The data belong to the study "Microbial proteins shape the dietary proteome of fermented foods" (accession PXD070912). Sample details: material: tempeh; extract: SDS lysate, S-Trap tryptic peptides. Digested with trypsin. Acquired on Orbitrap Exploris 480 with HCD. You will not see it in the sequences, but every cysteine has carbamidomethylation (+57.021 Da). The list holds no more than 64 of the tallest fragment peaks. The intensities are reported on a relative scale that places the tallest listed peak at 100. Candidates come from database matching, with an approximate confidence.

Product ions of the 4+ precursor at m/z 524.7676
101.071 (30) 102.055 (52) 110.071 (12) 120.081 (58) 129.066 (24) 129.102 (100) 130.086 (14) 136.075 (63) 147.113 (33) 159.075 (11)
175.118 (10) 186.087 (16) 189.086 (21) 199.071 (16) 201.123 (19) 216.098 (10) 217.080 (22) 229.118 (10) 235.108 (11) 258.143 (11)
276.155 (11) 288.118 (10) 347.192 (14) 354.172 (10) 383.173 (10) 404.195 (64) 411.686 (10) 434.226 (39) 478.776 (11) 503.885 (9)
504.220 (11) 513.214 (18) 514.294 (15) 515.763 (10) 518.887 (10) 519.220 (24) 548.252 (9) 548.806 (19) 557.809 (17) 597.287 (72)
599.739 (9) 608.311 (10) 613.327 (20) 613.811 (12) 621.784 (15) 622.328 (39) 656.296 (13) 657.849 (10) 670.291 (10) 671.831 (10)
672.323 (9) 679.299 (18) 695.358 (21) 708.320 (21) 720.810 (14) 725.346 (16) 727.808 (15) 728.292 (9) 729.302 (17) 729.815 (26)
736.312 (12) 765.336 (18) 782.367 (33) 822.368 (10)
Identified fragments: y1 +K 147.11 | y2 +E 276.16 | y3 +A 347.19 | y4 +S 434.23 | y5 +Y 597.29 | y6 +Q 725.35 | y7 +G 782.37 | b8(2+) 478.78 | b9(2+) +A 514.29 | b10(2+) +S 557.81 | b11(2+) +E 622.33 | b12(2+) +A 657.85 | y1-18 129.10 | y1-17 130.09 | y2-18 258.14 | y6-17 708.32 | y6-18(2+) 354.17 | y7-17 765.34 | y7-17(2+) 383.17 | b10-18(2+) 548.81 | b11-18(2+) 613.33 | b11-17(2+) 613.81 | internal ASE 288.12 | Imm-Q 101.07 | Imm-E 102.06 | Imm-Y 136.08
Candidate sequences:
1) TKEKLQDIASEAGQYSAEK | 99%
Monoisotopic mass: 2095.0433 Da
Intensity explained: 53%
Measured neutral mass: 2095.041 Da
Residues whose order the peaks leave open: T1-I8